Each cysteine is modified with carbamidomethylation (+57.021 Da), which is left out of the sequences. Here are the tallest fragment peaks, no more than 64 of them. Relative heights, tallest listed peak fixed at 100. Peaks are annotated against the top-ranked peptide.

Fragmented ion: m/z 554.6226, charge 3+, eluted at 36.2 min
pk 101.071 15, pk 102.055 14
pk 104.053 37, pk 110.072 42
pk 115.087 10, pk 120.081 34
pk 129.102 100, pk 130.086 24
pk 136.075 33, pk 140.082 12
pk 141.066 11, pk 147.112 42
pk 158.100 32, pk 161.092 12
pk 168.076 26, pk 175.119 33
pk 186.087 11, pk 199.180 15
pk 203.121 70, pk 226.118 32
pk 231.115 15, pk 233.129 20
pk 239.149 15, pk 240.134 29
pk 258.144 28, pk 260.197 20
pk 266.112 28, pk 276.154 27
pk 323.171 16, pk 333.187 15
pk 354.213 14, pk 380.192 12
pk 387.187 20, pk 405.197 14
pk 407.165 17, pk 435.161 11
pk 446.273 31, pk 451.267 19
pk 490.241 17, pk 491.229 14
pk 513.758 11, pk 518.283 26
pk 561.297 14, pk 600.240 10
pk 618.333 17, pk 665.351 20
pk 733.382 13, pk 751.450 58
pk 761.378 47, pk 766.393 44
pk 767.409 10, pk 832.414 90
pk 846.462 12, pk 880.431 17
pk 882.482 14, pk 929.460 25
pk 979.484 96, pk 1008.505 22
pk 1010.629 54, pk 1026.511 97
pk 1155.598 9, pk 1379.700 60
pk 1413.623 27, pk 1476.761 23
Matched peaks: a1 101.071, imm E 102.055, imm F 120.081, y1-H2O 129.102, y1-NH3 130.086, imm Y 136.075, y1 147.112, b2-H2O 168.076, b2 186.087, internal-PQ 226.118, y2-H2O 258.144, b3-NH3 266.112, y2 276.154, internal-PPQ 323.171, internal-PQK 354.213, b4 380.192, y3-H2O 387.187, y3 405.197, internal-PPQK 451.267, b5-H2O 490.241, y8++ 513.758, y4 518.283, b6-H2O 618.333, y5 665.351, y6 766.393, y7 929.460, y8-H2O 1008.505, y8 1026.511, y12 1476.761
What it could be: {"QGPPQKPYTFLEEK": "almost certain"}
Formula: C77H116N18O23
Calculated monoisotopic mass: 1660.8461 Da
Share of listed intensity explained: 45%
From protein: Striated muscle-specific serine/threonine-protein kinase (Speg, Q62407)
Protein positions: 2954-2967

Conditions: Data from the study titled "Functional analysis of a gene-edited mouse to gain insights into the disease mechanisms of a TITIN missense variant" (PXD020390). This sample is of Mus musculus origin. Conditions of this sample: material: heart. Protease for the digest: trypsin. Data were collected on Q Exactive.